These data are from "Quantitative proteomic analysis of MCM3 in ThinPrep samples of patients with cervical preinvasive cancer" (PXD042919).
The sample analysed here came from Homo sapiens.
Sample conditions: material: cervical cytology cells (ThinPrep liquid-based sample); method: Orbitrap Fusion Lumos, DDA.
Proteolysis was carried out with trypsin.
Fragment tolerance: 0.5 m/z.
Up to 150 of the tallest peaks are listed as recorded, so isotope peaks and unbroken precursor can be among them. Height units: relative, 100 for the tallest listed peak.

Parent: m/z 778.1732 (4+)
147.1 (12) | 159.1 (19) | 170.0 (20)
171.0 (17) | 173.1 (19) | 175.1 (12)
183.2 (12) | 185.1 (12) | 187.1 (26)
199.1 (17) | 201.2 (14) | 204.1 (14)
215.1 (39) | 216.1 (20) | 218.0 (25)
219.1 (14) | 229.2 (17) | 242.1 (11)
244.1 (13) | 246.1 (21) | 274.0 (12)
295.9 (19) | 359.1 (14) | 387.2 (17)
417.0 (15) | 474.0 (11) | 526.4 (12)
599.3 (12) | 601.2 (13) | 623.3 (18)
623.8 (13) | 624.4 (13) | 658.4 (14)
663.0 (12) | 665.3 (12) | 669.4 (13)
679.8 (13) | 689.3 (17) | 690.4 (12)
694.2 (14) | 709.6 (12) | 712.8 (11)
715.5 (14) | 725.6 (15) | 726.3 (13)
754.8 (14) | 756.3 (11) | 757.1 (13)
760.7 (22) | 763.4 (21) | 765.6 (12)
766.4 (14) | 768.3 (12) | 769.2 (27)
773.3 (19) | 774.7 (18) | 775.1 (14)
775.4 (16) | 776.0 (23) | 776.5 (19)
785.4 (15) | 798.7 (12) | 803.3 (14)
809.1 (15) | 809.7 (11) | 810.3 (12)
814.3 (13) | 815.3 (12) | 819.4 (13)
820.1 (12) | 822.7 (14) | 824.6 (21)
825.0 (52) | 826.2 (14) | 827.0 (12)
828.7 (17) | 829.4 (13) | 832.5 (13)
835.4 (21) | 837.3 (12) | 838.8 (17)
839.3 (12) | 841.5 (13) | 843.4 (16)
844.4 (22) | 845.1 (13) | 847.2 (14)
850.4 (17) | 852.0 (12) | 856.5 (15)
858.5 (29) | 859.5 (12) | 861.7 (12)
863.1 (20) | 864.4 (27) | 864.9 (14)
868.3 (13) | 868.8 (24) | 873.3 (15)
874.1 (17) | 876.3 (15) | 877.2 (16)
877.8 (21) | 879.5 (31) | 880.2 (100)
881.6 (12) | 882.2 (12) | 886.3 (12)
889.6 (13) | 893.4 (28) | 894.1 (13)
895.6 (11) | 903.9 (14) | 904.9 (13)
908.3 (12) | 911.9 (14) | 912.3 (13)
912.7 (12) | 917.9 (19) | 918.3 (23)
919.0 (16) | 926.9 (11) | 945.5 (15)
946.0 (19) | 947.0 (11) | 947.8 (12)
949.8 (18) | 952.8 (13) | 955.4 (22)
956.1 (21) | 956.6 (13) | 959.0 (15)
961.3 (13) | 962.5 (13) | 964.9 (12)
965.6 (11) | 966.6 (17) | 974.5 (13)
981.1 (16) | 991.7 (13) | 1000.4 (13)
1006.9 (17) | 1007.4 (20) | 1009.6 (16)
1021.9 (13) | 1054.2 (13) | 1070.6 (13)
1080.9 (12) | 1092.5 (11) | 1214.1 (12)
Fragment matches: 175.1 = y1 +R | 773.3 = y6 | 893.4 = y17^2 | 879.5 = y25^3 | 246.1 = b2 +NM | 359.1 = b3 +L | 785.4 = b7 | 1070.6 = y20^2 or a10
Interpretation: NMLDPITGQKLLEAQAATGGIVDLLSRER
Estimated confidence: secure
Molecular formula: C133H229N39O44S; Bond coverage: 7 of 28; From protein: Envoplakin (EVPL, Q92817); Protein positions: 1848-1876; Taxon: Homo sapiens; Measured neutral mass: 3108.664 Da; Order not fixed by the main ion series: N1-M2, P5-T7, G8-L12, E13-D23, L24-E28